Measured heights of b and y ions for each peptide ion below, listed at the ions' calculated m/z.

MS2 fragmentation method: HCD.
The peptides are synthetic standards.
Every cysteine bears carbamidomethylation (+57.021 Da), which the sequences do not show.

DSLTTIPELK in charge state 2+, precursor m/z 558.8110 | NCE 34
147.113 (10) [y1],
203.066 (16) [b2],
260.197 (25) [y2],
316.150 (6) [b3],
389.239 (2) [y3],
401.239 (1) [y7²⁺],
417.198 (6) [b4],
486.292 (100) [y4],
518.246 (1) [b5],
599.376 (13) [y5],
700.424 (27) [y6],
801.472 (44) [y7],
914.556 (5) [y8]

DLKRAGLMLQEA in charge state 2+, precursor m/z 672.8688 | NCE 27
219.098 (12) [y2],
229.118 (14) [b2],
321.190 (2) [b6²⁺],
347.156 (23) [y3],
357.213 (16) [b3],
460.240 (12) [y4],
499.794 (24) [b9²⁺],
513.314 (8) [b4],
558.813 (19) [y10²⁺],
563.824 (79) [b10²⁺],
584.352 (9) [b5],
591.281 (3) [y5],
615.355 (34) [y11²⁺],
628.345 (100) [b11²⁺],
641.373 (12) [b6],
754.457 (22) [b7],
885.497 (40) [b8],
988.524 (9) [y9],
998.582 (55) [b9],
1116.619 (3) [y10],
1126.640 (30) [b10]

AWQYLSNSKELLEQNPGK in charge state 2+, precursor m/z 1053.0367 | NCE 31
147.113 (7) [y1],
204.134 (10) [y2],
258.124 (32) [b2],
301.187 (100) [y3],
386.182 (55) [b3],
415.230 (24) [y4],
543.289 (18) [y5],
549.246 (32) [b4],
660.833 (1) [b11²⁺],
662.330 (11) [b5],
672.331 (24) [y6],
722.376 (6) [y13²⁺],
749.362 (6) [b6],
778.918 (6) [y14²⁺],
785.415 (17) [y7],
845.925 (1) [b14²⁺],
860.449 (20) [y15²⁺],
898.499 (12) [y8],
902.947 (2) [b15²⁺],
924.479 (19) [y16²⁺],
950.437 (5) [b8],
1017.518 (8) [y17²⁺],
1027.542 (13) [y9],
1155.637 (11) [y10],
1207.574 (10) [b10],
1242.669 (14) [y11],
1320.658 (8) [b11],
1356.712 (12) [y12],
1433.742 (6) [b12],
1443.744 (31) [y13],
1556.828 (12) [y14],
1562.785 (4) [b13],
1690.844 (2) [b14],
1719.891 (3) [y15],
1804.886 (6) [b15]

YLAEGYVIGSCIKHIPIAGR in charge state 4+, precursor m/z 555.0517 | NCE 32
175.119 (8) [y1],
232.140 (2) [y2],
257.161 (31) [y5²⁺],
277.155 (32) [b2],
303.178 (12) [y3],
313.703 (3) [y6²⁺],
348.192 (7) [b3],
382.232 (2) [y7²⁺],
416.262 (7) [y4],
446.280 (2) [y8²⁺],
474.606 (11) [y13³⁺],
477.234 (3) [b4],
507.629 (2) [y14³⁺],
513.314 (88) [y5],
531.269 (3) [b14³⁺],
534.256 (10) [b5],
580.991 (4) [y16³⁺],
582.837 (7) [y10²⁺],
601.315 (4) [b16³⁺],
624.005 (2) [y17³⁺],
626.353 (11) [y11²⁺],
647.684 (9) [y18³⁺],
654.864 (100) [y12²⁺],
685.379 (7) [y19³⁺],
697.319 (11) [b6],
711.406 (90) [y13²⁺],
760.940 (46) [y14²⁺],
763.457 (17) [y7],
796.388 (16) [b7],
796.401 (16) [b14²⁺],
842.472 (5) [y15²⁺],
870.983 (33) [y16²⁺],
891.552 (6) [y8],
909.472 (6) [b8],
935.504 (6) [y17²⁺]

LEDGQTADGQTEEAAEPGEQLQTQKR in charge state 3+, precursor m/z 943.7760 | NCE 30
175.119 (11) [y1],
216.140 (1) [y3²⁺],
243.134 (21) [b2],
303.214 (5) [y2],
358.161 (10) [b3],
415.182 (2) [b4],
431.272 (2) [y3],
451.264 (2) [y7²⁺],
532.320 (10) [y4],
543.241 (6) [b5],
592.823 (85) [y10²⁺],
644.289 (7) [b6],
657.344 (5) [y11²⁺],
660.379 (12) [y5],
692.863 (3) [y12²⁺],
715.326 (5) [b7],
728.381 (3) [y13²⁺],
773.463 (10) [y6],
792.902 (4) [y14²⁺],
830.353 (5) [b8],
857.424 (7) [y15²⁺],
901.521 (11) [y7],
907.948 (10) [y16²⁺],
1000.488 (22) [y18²⁺],
1015.433 (2) [b10],
1030.564 (2) [y8],
1058.001 (21) [y19²⁺],
1087.585 (9) [y9],
1093.520 (21) [y20²⁺],
1144.043 (32) [y21²⁺],
1184.638 (100) [y10],
1236.583 (7) [y23²⁺],
1294.097 (10) [y24²⁺],
1313.681 (17) [y11],
1384.718 (11) [y12],
1455.755 (7) [y13],
1584.798 (2) [y14]

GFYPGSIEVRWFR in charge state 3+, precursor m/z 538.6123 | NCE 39
175.119 (13) [y1],
205.097 (8) [b2],
322.187 (2) [y2],
332.688 (1) [y4²⁺],
368.160 (1) [b3],
382.222 (13) [y5²⁺],
446.743 (1) [y6²⁺],
503.285 (2) [y7²⁺],
508.267 (5) [y3],
546.801 (8) [y8²⁺],
575.312 (40) [y9²⁺],
623.838 (100) [y10²⁺],
664.368 (1) [y4],
705.370 (11) [y11²⁺],
763.436 (2) [y5],
892.479 (1) [y6],
1092.595 (1) [y8],
1149.616 (1) [y9]

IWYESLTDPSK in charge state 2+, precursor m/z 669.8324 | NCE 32
147.113 (16) [y1],
234.145 (7) [y2],
300.171 (53) [b2],
331.198 (66) [y3],
446.225 (14) [y4],
463.234 (4) [b3],
547.272 (16) [y5],
660.356 (11) [y6],
747.388 (33) [y7],
876.431 (29) [y8],
1039.494 (100) [y9],
1225.573 (16) [y10]

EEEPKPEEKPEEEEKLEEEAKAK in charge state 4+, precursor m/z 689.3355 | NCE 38
147.113 (57) [y1],
218.150 (70) [y2],
259.092 (100) [b2],
338.187 (4) [y6²⁺],
346.245 (25) [y3],
388.135 (29) [b3],
392.215 (8) [y10³⁺],
417.282 (38) [y4],
459.251 (9) [y8²⁺],
485.188 (25) [b4],
523.298 (9) [y9²⁺],
546.325 (30) [y5],
553.609 (18) [y14³⁺],
587.819 (10) [y10²⁺],
613.283 (15) [b5],
639.321 (7) [y16³⁺],
661.809 (7) [b11²⁺],
675.367 (47) [y6],
714.686 (21) [y18³⁺],
716.862 (17) [y12²⁺],
726.330 (6) [b12²⁺],
781.383 (25) [y13²⁺],
804.410 (64) [y7],
829.910 (57) [y14²⁺],
839.378 (12) [b7],
855.373 (21) [b14²⁺],
893.957 (8) [y15²⁺],
917.494 (44) [y8],
958.478 (8) [y16²⁺],
968.421 (15) [b8],
1045.589 (14) [y9],
1071.526 (30) [y18²⁺],
1096.516 (11) [b9],
1174.631 (7) [y10],
1193.568 (7) [b10],
1658.812 (11) [y14]

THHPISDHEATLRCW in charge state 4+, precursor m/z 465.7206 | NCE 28
188.590 (10) [b3²⁺],
205.097 (8) [y1],
237.116 (1) [b4²⁺],
239.114 (45) [b2],
293.658 (7) [b5²⁺],
309.147 (27) [b8³⁺],
317.660 (3) [y4²⁺],
352.162 (87) [b9³⁺],
365.128 (7) [y2],
368.184 (8) [y5²⁺],
375.841 (47) [b10³⁺],
376.173 (100) [b3],
394.688 (10) [b7²⁺],
403.703 (3) [y6²⁺],
409.523 (6) [b11³⁺],
463.217 (44) [b8²⁺],
463.219 (44) [y11³⁺],
468.224 (2) [y7²⁺],
473.226 (2) [b4],
495.570 (53) [y12³⁺],
499.252 (3) [b13³⁺],
521.229 (19) [y3],
527.739 (11) [b9²⁺],
536.753 (8) [y8²⁺],
541.256 (5) [y13³⁺],
552.595 (3) [b14³⁺],
563.257 (5) [b10²⁺],
586.310 (1) [b5],
586.943 (12) [y14³⁺],
594.267 (2) [y9²⁺],
613.781 (2) [b11²⁺],
634.313 (20) [y4],
637.783 (29) [y10²⁺],
670.323 (1) [b12²⁺],
694.325 (8) [y11²⁺],
735.361 (40) [y5],
742.851 (11) [y12²⁺],
788.369 (7) [b7],
806.398 (31) [y6],
811.381 (1) [y13²⁺],
935.440 (7) [y7],
1072.499 (1) [y8]

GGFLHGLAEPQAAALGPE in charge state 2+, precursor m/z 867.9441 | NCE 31
148.060 (2) [y1],
245.113 (100) [y2],
262.119 (1) [b3],
302.135 (54) [y3],
375.203 (1) [b4],
415.219 (9) [y4],
441.727 (1) [b9²⁺],
486.256 (3) [y5],
490.253 (2) [b10²⁺],
512.262 (8) [b5],
554.283 (13) [b11²⁺],
557.293 (1) [y6],
569.283 (7) [b6],
589.801 (29) [b12²⁺],
625.320 (22) [b13²⁺],
628.330 (1) [y7],
660.838 (10) [b14²⁺],
682.367 (14) [b7],
717.380 (1) [b15²⁺],
737.388 (1) [y15²⁺],
745.891 (1) [b16²⁺],
753.404 (16) [b8],
853.441 (3) [y9],
882.447 (51) [b9],
979.500 (2) [b10],
1107.558 (6) [b11],
1178.595 (8) [b12],
1249.632 (12) [b13],
1320.670 (19) [b14],
1433.754 (15) [b15],
1473.770 (1) [y15],
1490.775 (14) [b16]

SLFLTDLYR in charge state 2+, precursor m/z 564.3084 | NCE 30
175.119 (7) [y1],
201.123 (71) [b2],
334.174 (1) [y5²⁺],
338.182 (7) [y2],
348.192 (55) [b3],
390.716 (1) [y6²⁺],
451.266 (15) [y3],
461.276 (4) [b4],
464.250 (11) [y7²⁺],
562.324 (3) [b5],
566.293 (23) [y4],
667.341 (100) [y5],
677.350 (1) [b6],
780.425 (69) [y6],
927.493 (91) [y7]

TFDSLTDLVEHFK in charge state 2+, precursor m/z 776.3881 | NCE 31
147.113 (12) [y1],
249.123 (45) [b2],
294.181 (18) [y2],
364.150 (36) [b3],
431.240 (33) [y3],
451.182 (21) [b4],
551.301 (4) [y9²⁺],
560.283 (29) [y4],
564.266 (5) [b5],
594.817 (7) [y10²⁺],
652.330 (17) [y11²⁺],
659.351 (20) [y5],
665.314 (3) [b6],
725.864 (13) [y12²⁺],
772.435 (23) [y6],
780.341 (3) [b7],
887.462 (33) [y7],
893.425 (3) [b8],
988.510 (100) [y8],
1101.594 (20) [y9],
1188.626 (28) [y10],
1303.653 (63) [y11]